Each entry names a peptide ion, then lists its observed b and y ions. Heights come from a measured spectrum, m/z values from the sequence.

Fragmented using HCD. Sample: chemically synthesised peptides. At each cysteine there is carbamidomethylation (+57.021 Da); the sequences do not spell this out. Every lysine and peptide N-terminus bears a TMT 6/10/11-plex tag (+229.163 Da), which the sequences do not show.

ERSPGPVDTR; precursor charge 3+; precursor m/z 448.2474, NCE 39
<pre>
175.12=0.590 [y1]
258.16=0.300 [b2(2+)]
276.17=0.980 [y2]
294.16=0.150 [y5(2+)]
301.68=0.100 [b3(2+)]
359.21=0.070 [b1]
371.20=0.050 [y7(2+)]
378.71=0.170 [b5(2+)]
391.19=0.130 [y3]
427.24=0.080 [b6(2+)]
476.77=0.110 [b7(2+)]
490.26=0.100 [y4]
534.29=1.000 [b8(2+)]
584.81=0.080 [b9(2+)]
587.31=0.220 [y5]
644.34=0.240 [y6]
741.39=0.210 [y7]
828.42=0.040 [y8]
</pre>

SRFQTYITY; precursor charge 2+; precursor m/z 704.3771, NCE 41
<pre>
182.08=0.774 [y1]
283.13=0.548 [y2]
317.20=0.118 [b1]
374.72=0.323 [b4(2+)]
425.24=0.925 [b5(2+)]
473.30=0.247 [b2]
506.77=1.000 [b6(2+)]
563.32=0.204 [b7(2+)]
613.84=0.043 [b8(2+)]
620.37=0.495 [b3]
748.43=0.151 [b4]
849.48=0.591 [b5]
1012.54=0.559 [b6]
</pre>

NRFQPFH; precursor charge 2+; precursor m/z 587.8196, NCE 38
<pre>
156.08=1.000 [y1]
303.15=0.070 [y2]
388.22=0.200 [b4(2+)]
400.20=0.200 [y3]
436.75=0.210 [b5(2+)]
500.31=0.060 [b2]
510.28=0.110 [b6(2+)]
647.38=0.060 [b3]
775.44=0.100 [b4]
</pre>

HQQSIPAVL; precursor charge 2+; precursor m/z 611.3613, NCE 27
<pre>
132.10=0.010 [y1]
231.17=0.150 [y2]
302.21=0.010 [y3]
355.69=0.150 [b4(2+)]
367.23=0.020 [b1]
399.26=0.640 [y4]
412.23=0.370 [b5(2+)]
460.76=0.150 [b6(2+)]
495.29=0.020 [b2]
496.28=0.660 [b7(2+)]
512.34=0.020 [y5]
545.81=0.210 [b8(2+)]
623.35=0.030 [b3]
710.38=0.110 [b4]
823.46=1.000 [b5]
991.55=0.090 [b7]
1090.62=0.010 [b8]
</pre>

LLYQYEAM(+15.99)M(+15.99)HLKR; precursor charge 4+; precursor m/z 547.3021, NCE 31
<pre>
175.12=0.070 [y1]
323.23=0.020 [y3(2+)]
343.25=0.180 [b1]
383.21=0.050 [y7(3+)]
391.76=0.030 [y4(2+)]
426.23=0.010 [y8(3+)]
456.34=1.000 [b2]
465.28=0.030 [y5(2+)]
480.58=0.070 [y9(3+)]
538.80=0.110 [y6(2+)]
574.32=0.520 [y7(2+)]
619.40=0.780 [b3]
638.84=0.560 [y8(2+)]
671.36=0.020 [b12(3+)]
720.37=0.710 [y9(2+)]
747.46=0.570 [b4]
784.40=0.080 [y10(2+)]
910.52=0.080 [b5]
1039.57=0.020 [b6]
</pre>

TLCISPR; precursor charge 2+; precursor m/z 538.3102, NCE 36
<pre>
175.12=0.592 [y1]
272.17=0.306 [y2]
331.22=0.265 [b1]
359.20=0.082 [y3]
444.30=0.275 [b2]
472.29=0.082 [y4]
604.33=1.000 [b3]
632.32=0.265 [y5]
717.42=0.612 [b4]
745.40=0.479 [y6]
804.45=0.939 [b5]
</pre>

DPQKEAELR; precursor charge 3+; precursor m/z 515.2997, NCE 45
<pre>
175.12=0.640 [y1]
288.20=0.790 [y2]
345.20=1.000 [b1]
417.25=0.030 [y3]
442.25=0.030 [b2]
464.29=0.160 [b4(2+)]
487.80=0.020 [y6(2+)]
488.28=0.170 [y4]
528.81=0.330 [b5(2+)]
551.82=0.040 [y7(2+)]
564.33=0.210 [b6(2+)]
570.31=0.100 [b3]
600.35=0.600 [y8(2+)]
617.33=0.060 [y5]
628.85=0.120 [b7(2+)]
685.39=0.040 [b8(2+)]
974.58=0.010 [y6]
</pre>

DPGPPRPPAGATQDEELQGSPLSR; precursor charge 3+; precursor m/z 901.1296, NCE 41
<pre>
175.12=0.220 [y1]
262.15=0.070 [y2]
280.16=0.020 [y5(2+)]
345.20=1.000 [b1]
375.24=0.010 [y3]
425.24=0.020 [b6(2+)]
442.25=0.040 [b2]
472.29=0.150 [y4]
499.27=0.310 [b3]
559.32=0.050 [y5]
586.32=0.030 [b10(2+)]
596.32=0.040 [b4]
616.34=0.120 [y6]
621.84=0.040 [b11(2+)]
672.37=0.020 [b12(2+)]
736.40=0.020 [b13(2+)]
744.40=0.060 [y7]
793.91=0.090 [b14(2+)]
857.48=0.100 [y8]
878.43=0.010 [y17(2+)]
922.95=0.060 [b16(2+)]
926.96=0.030 [y18(2+)]
986.53=0.060 [y9]
1102.06=0.010 [y21(2+)]
1115.57=0.130 [y10]
1179.10=0.110 [y23(2+)]
1230.60=0.030 [y11]
1358.65=0.010 [y12]
1459.70=0.020 [y13]
1586.81=0.020 [b14]
1587.76=0.020 [y15]
1755.85=0.010 [y17]
1852.90=0.020 [y18]
</pre>

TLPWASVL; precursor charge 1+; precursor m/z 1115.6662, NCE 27
<pre>
331.22=0.190 [b1]
444.30=1.000 [b2]
541.35=0.040 [b3]
672.37=0.390 [y6]
727.43=0.300 [b4]
785.46=0.110 [y7]
798.47=0.520 [b5]
885.50=0.380 [b6]
984.57=0.570 [b7]
</pre>

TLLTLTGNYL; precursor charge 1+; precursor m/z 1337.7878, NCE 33
<pre>
295.17=0.020 [y2]
331.22=0.350 [b1]
444.30=0.670 [b2]
557.39=0.830 [b3]
567.28=0.010 [y5]
658.43=1.000 [b4]
771.52=0.500 [b5]
872.57=0.370 [b6]
929.59=0.140 [b7]
1043.63=0.270 [b8]
1206.69=0.130 [b9]
</pre>

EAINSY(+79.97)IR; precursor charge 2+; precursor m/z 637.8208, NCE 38
<pre>
175.12=1.000 [y1]
288.20=0.090 [y2]
359.21=0.570 [b1]
430.25=0.430 [b2]
531.23=0.050 [y3]
543.33=0.310 [b3]
618.26=0.110 [y4]
657.38=0.290 [b4]
732.31=0.140 [y5]
744.41=0.220 [b5]
845.39=0.110 [y6]
916.43=0.240 [y7]
987.44=0.120 [b6]
1100.52=0.130 [b7]
</pre>